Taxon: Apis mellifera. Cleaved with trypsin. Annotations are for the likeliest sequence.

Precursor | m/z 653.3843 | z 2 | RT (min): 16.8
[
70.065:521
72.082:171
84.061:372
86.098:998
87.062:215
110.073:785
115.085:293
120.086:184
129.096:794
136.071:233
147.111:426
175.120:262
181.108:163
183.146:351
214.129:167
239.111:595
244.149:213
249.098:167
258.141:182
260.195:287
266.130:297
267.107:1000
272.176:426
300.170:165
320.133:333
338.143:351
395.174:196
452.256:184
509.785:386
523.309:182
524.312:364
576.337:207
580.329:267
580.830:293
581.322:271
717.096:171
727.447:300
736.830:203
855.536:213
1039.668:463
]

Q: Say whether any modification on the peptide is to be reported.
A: None.

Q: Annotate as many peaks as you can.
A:
147.11: y1 +K
260.20: y2 +L
727.45: y6
855.54: y7 +K
267.11: b2 +HE
338.14: b3 +A
580.33: b10^2+
576.34: y10-NH3^2+
249.10: b2-H2O
320.13: b3-H2O
239.11: a2
272.18: int(WL-CO)
300.17: int(WL)
70.07: P immonium
580.83: b10^2+ 13C
581.32: b10^2+ 13C2

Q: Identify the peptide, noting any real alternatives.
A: {"HEAIKPLAWLK": "99%"}

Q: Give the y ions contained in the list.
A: y1, y2, y6 and y7.

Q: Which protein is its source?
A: THAP domain-containing protein 4 (107964437, A0A7M7IFU5), residues 7 to 17.

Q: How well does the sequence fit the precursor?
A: The deviation from the calculated m/z of 653.3875 is -4.9 ppm.